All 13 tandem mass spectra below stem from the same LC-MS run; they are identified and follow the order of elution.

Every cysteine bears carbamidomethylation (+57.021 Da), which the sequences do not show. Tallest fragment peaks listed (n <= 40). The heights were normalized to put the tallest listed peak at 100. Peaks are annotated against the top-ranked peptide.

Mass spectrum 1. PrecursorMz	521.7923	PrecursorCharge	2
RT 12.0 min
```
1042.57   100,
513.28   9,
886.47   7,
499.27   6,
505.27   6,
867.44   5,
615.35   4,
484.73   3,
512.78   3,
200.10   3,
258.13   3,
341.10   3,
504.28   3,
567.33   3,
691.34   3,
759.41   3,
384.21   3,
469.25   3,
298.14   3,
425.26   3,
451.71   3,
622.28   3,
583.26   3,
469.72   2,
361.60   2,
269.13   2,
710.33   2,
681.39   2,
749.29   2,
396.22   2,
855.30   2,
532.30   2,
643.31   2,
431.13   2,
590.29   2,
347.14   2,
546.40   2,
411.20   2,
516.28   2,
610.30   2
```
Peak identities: y6 at 615.35; y9 +AAE at 886.47; b5 at 499.27; b4-NH3 at 411.20; b6-NH3 at 610.30; precursor-H2O^2 at 512.78; precursor-NH3^2 at 513.28; precursor at 1042.57
Proposed sequence: RAAEAQVAAR (0.90)

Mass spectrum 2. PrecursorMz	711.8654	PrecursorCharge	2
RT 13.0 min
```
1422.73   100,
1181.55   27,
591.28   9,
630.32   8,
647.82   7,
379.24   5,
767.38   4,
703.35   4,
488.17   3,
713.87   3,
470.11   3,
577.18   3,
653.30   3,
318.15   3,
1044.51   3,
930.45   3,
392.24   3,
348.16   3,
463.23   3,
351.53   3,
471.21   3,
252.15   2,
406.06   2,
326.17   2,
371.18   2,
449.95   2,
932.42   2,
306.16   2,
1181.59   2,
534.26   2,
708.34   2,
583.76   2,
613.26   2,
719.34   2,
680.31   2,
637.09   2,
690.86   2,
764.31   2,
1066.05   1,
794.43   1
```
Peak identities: y6 at 630.32; y7 +H at 767.38; y8 +Y at 930.45; y10 +HN at 1181.55; y10^2 at 591.28; y11^2 +I at 647.82; b3 +KIH at 379.24; precursor-NH3^2 at 703.35; precursor at 1422.73; int HPA at 306.16
Proposed sequence: KIHNYHPATGER (0.99)

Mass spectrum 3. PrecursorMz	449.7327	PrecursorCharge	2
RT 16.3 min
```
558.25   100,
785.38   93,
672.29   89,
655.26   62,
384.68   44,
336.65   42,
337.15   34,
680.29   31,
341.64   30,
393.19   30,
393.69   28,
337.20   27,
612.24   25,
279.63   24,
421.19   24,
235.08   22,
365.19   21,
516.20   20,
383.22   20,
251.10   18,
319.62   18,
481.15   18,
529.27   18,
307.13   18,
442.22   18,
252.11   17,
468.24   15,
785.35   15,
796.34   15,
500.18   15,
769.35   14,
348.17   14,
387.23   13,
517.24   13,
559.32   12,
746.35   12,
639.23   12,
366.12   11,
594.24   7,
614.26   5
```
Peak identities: y3 +MDR at 421.19; y4 +H at 558.25; y4^2 at 279.63; y5 +N at 672.29; y5^2 at 336.65; y6 +L at 785.38; y6^2 at 393.19; y5-NH3 at 655.26; y6-NH3^2 at 384.68; int LNH at 365.19
Proposed sequence: LLNHMDR (0.98)

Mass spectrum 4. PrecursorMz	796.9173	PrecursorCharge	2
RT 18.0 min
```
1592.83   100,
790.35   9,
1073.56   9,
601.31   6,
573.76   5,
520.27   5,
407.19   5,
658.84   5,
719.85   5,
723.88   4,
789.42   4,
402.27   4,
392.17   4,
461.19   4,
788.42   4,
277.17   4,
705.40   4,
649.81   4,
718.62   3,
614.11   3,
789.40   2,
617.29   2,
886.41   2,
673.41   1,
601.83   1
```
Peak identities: y4 at 402.27; y6 +RD at 673.41; y7 +D at 788.42; y10 +PST at 1073.56; y12^2 +DK at 658.84; b4 at 520.27; b13^2 at 723.88; precursor at 1592.83
Proposed sequence: LYDKPSTDRDAAIK (0.90)

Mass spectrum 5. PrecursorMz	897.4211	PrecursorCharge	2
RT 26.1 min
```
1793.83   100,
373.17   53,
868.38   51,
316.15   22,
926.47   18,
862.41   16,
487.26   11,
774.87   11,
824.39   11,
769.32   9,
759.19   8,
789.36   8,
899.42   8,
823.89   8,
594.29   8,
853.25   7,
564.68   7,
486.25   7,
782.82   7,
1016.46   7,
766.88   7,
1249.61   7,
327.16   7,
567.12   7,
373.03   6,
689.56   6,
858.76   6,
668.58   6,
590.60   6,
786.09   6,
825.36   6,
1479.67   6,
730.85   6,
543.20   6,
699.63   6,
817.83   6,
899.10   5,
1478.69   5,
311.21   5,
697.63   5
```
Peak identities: y3 +PAE at 316.15; y4 +G at 373.17; y5 +L at 486.25; y10 at 926.47; y13 +SHV at 1249.61; y16^2 +PSD at 774.87; b8 at 769.32; b9 +V at 868.38; b16 at 1478.69; b18^2 +PA at 823.89; b16-H2O^2 at 730.85; precursor at 1793.83; b18^2+i at 824.39
Proposed sequence: SSAPSDSHVPSNAALGPAE (0.90)

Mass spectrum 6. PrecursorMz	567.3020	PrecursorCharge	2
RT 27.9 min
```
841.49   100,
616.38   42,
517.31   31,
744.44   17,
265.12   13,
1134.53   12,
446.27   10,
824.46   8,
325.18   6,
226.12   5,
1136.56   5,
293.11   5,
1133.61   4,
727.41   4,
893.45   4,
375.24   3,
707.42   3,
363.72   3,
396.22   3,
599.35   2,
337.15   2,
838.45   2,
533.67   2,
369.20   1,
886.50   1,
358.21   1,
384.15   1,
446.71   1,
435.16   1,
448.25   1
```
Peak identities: y3 +LSR at 375.24; y4 +A at 446.27; y5 +A at 517.31; y6 +V at 616.38; y7 +Q at 744.44; y8 +P at 841.49; b2 +YE at 293.11; y3-NH3 at 358.21; y6-NH3 at 599.35; y7-NH3 at 727.41; y7-H2O^2 at 363.72; y8-NH3 at 824.46; a2 at 265.12; int PQ at 226.12; int PQV at 325.18
Proposed sequence: YEPQVAALSR (0.99)

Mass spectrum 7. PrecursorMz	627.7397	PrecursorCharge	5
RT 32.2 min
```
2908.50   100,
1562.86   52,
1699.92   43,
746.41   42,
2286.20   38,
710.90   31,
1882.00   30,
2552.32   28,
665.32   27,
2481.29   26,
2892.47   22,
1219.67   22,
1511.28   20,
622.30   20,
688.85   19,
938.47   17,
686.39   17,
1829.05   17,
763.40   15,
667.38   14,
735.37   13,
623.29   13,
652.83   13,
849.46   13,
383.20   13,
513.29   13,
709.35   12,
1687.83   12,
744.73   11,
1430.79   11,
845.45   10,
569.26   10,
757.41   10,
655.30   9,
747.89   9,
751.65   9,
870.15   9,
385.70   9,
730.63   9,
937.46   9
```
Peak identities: y8 at 849.46; y13^2 at 667.38; y14^2 +S at 710.90; y15^2 +A at 746.41; y16 +A at 1562.86; y17 +H at 1699.92; y25 at 2481.29; y26 +A at 2552.32; y30 at 2908.50; y31^2 +I at 1511.28; b24 at 2286.20
Proposed sequence: LIGVEAAGHGVSTDKHAASLTGGRPGVLHGNR (0.90)

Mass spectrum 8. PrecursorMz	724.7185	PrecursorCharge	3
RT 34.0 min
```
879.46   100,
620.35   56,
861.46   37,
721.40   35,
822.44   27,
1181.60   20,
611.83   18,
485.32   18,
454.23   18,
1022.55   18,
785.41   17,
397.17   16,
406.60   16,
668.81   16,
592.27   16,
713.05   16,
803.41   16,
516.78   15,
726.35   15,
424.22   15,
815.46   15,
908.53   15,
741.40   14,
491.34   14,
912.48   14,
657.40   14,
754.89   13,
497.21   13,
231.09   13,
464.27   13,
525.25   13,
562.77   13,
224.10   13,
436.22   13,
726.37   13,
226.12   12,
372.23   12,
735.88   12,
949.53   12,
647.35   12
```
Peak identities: y4 at 436.22; y6 +AI at 620.35; y7 +T at 721.40; y8 +T at 822.44; y9 +G at 879.46; y21^2 at 1022.55; b14^2 at 647.35; b16^2 +GT at 726.37; y7-CH4SO at 657.40; y9-H2O at 861.46; y11-NH3^2 at 516.78; y16-H2O^2 at 735.88; y17-H2O^2 at 785.41; b5-H2O at 454.23; b18-H2O^2 at 803.41
Proposed sequence: AGETLLVHGGTSGIGTTAIAM(+15.99)AK (0.90)

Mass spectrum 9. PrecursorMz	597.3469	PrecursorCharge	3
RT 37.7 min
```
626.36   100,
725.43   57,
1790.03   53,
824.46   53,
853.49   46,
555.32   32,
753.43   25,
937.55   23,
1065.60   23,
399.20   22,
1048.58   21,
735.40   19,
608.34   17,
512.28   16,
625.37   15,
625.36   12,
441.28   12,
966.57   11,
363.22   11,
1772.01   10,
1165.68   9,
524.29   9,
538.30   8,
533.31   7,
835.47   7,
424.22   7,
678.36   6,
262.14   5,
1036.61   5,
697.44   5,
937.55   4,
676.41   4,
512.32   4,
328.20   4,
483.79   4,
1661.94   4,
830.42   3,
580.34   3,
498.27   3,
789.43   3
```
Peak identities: y2 +DK at 262.14; y3 +H at 399.20; y4 +L at 512.28; y5 +L at 625.37; y6 +Q at 753.43; y7 +A at 824.46; y8 +I at 937.55; y9 +Q at 1065.60; y9^2 at 533.31; y16 at 1661.94; b4 at 328.20; b5 +L at 441.28; b6 +N at 555.32; b7 +A at 626.36; b8 +V at 725.43; b8^2 at 363.22; b9 +Q at 853.49; b10 +I at 966.57; b10^2 at 483.79; y5-NH3 at 608.34; y9-NH3 at 1048.58; b6-NH3 at 538.30; a8 at 697.44; precursor at 1790.03
Proposed sequence: KGAALNAVQIAQLLHDK (0.99)

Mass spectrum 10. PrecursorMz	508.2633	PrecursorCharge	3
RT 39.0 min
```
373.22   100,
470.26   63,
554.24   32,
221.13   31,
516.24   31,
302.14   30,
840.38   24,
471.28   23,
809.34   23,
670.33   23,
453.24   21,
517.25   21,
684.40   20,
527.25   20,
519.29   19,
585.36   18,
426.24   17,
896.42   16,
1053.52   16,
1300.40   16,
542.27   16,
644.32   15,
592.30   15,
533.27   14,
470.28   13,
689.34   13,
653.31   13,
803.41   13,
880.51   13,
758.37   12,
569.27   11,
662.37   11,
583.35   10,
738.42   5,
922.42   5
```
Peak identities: y3 +PTR at 373.22; y4 +P at 470.26; y5 +L at 583.35; y6 +T at 684.40; b5 at 554.24; b6 +V at 653.31; b9 +WTL at 1053.52; b9^2 at 527.25; y4-NH3 at 453.24; b8-H2O at 922.42
Proposed sequence: DHPFGVWTLPPTR (0.99)

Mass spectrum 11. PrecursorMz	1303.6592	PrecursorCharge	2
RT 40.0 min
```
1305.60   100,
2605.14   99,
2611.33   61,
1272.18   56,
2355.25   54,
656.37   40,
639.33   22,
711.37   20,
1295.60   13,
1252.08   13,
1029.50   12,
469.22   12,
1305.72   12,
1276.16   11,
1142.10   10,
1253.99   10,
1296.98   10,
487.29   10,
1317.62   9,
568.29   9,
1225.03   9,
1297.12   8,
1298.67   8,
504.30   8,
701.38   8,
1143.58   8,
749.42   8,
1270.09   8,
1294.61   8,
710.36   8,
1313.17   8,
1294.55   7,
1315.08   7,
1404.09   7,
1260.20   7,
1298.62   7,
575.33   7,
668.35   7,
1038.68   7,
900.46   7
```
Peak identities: y6 at 656.37; y12 at 1298.62; b4 at 469.22; b5 +V at 568.29; b6 +A at 639.33; b7 +A at 710.36; b6-CH4SO at 575.33
Proposed sequence: IAM(+15.99)HVAATSPLSLSPDDLDPAAIER (0.90)

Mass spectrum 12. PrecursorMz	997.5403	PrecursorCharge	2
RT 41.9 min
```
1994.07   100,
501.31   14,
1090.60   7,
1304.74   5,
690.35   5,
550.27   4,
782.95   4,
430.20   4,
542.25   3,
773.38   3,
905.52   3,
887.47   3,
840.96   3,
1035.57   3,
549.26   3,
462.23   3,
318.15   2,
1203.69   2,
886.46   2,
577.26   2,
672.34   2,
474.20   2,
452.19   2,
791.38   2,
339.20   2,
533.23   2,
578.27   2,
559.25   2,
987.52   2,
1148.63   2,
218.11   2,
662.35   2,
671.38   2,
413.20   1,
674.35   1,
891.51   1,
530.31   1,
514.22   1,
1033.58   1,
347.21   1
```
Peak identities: y4 at 501.31; y7 +YLQ at 905.52; y8 +Q at 1033.58; y9 +G at 1090.60; y10 +I at 1203.69; y11 +T at 1304.74; y13^2 +FI at 782.95; b5 at 430.20; b6 +F at 577.26; b7 +I at 690.35; b6-H2O at 559.25; b7-H2O at 672.34; b8-H2O at 773.38; a7 at 662.35; precursor at 1994.07; int LQP at 339.20
Proposed sequence: SAGVDFITIGQYLQPTRK (0.90)

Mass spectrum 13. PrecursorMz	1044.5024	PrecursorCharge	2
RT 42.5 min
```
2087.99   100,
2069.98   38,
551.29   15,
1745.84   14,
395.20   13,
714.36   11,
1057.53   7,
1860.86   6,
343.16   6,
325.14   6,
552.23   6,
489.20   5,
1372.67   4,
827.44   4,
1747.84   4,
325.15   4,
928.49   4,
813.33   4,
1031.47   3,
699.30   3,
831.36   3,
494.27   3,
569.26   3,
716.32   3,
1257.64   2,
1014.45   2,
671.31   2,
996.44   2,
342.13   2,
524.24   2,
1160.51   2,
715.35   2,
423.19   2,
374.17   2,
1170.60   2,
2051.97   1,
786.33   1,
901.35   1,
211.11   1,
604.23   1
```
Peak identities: y3 +GYR at 395.20; y4 +V at 494.27; y5 +G at 551.29; y6 +Y at 714.36; y7 +L at 827.44; y8 +T at 928.49; y9 +E at 1057.53; y11 +SI at 1257.64; y12 +D at 1372.67; y15 +PEF at 1745.84; y16 +D at 1860.86; b3 +QVD at 343.16; b5 +PE at 569.26; b6 +F at 716.32; b7 +D at 831.36; b9 +SI at 1031.47; b10 +E at 1160.51; b2-NH3 at 211.11; b3-H2O at 325.15; b4-NH3 at 423.19; b5-NH3 at 552.23; b6-NH3 at 699.30; b8-NH3 at 901.35; precursor at 2087.99; int DPE at 342.13; int PEF at 374.17; int DPEF at 489.20
Proposed sequence: QVDPEFDSIETLYGVGYR (0.99)

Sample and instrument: Material from Caulobacter vibrioides NA1000 was analysed. Washed cell pellets lysed by pressure disruption with 0.01% SDS; FASP with DTT/iodoacetamide and overnight trypsin digestion; nanoElute C18 25 cm nano-LC coupled to timsTOF Pro, DDA-PASEF, Mascot search. The sample: strain: NA1000; material: whole cells. Digestion was done with trypsin. Measurements were performed with timsTOF Pro as the instrument.